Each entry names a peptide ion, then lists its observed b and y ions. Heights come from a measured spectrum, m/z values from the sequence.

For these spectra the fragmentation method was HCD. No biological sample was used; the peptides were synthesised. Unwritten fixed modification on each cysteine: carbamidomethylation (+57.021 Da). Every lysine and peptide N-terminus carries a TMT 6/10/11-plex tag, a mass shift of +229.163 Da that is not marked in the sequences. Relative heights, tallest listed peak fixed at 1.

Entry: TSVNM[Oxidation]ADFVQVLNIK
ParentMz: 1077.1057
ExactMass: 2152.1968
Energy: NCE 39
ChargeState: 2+
m_z: [331.22, 376.28, 418.25, 489.36, 517.32, 603.40, 631.36, 688.41, 716.49, 778.40, 815.56, 849.43, 943.61, 964.46, 1042.68, 1111.53, 1189.75, 1210.60, 1304.78, 1338.66, 1375.81]
i: [0.35, 1.00, 0.53, 0.34, 0.41, 0.65, 0.48, 0.02, 0.47, 0.07, 0.21, 0.03, 0.19, 0.17, 0.08, 0.08, 0.11, 0.06, 0.05, 0.03, 0.03]
label: ["b1", "y1", "b2", "y2", "b3", "y3", "b4", "y10++", "y4", "b5", "y5", "b6", "y6", "b7", "y7", "b8", "y8", "b9", "y9", "b10", "y10"]

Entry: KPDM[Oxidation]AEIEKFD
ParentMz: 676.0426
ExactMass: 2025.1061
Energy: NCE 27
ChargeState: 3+
m_z: [294.22, 400.26, 473.78, 509.29, 573.82, 587.43, 630.36, 638.37, 694.88, 720.35, 767.41, 799.51, 880.50, 1009.54, 1080.58, 1227.61]
i: [0.19, 1.00, 0.05, 0.03, 0.13, 0.12, 0.07, 0.12, 0.05, 0.03, 0.09, 0.01, 0.07, 0.03, 0.03, 0.05]
label: ["b1++", "b3++", "b4++", "b5++", "b6++", "b1", "b7++", "y3", "b8++", "y10++", "y4", "b3", "y5", "y6", "y7", "y8"]

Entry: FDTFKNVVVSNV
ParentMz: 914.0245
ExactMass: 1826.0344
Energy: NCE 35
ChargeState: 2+
m_z: [232.13, 319.16, 377.24, 418.23, 492.27, 593.31, 606.34, 655.88, 705.41, 740.38, 754.95, 798.46, 855.48, 1087.67, 1097.64, 1211.68, 1310.75, 1335.78, 1409.82, 1508.89]
i: [0.05, 0.04, 0.09, 0.01, 0.28, 0.05, 0.51, 0.96, 1.00, 0.04, 0.47, 0.16, 0.11, 0.01, 0.02, 0.04, 0.03, 0.02, 0.02, 0.01]
label: ["y2", "y3", "b1", "y4", "b2", "b3", "b6++", "b7++", "b8++", "b4", "b9++", "b10++", "b11++", "y8", "b5", "b6", "b7", "y10", "b8", "b9"]

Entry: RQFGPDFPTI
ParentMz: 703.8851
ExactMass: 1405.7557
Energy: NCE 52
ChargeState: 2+
m_z: [132.10, 233.15, 330.20, 386.27, 408.24, 465.75, 514.33, 661.40, 718.42, 815.47, 930.50]
i: [0.20, 0.65, 0.15, 0.98, 0.31, 1.00, 0.17, 0.13, 0.20, 0.11, 0.46]
label: ["y1", "y2", "y3", "b1", "b5++", "b6++", "b2", "b3", "b4", "b5", "b6"]